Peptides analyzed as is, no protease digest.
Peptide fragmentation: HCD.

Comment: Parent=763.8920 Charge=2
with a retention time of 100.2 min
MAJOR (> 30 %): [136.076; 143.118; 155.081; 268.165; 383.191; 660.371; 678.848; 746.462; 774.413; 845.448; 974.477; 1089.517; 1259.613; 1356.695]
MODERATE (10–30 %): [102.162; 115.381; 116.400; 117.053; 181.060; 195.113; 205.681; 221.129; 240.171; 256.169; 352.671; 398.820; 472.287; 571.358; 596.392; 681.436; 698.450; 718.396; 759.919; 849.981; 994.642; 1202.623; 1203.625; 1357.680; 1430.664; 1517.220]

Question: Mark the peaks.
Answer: a2 (143.118), internal PG (155.081), a3 (240.171), b3 (268.165), internal PGLD (383.191), y4 (472.287), y6 (660.371), y13²⁺ (678.848), y7 (774.413), y8 (845.448), y9 (974.477), y10 (1089.517), y11 (1202.623), y11 13C (1203.625), y12 (1259.613), y13 (1356.695)

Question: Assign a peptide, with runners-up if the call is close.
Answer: GIPGLDEANTSPRLS (secure)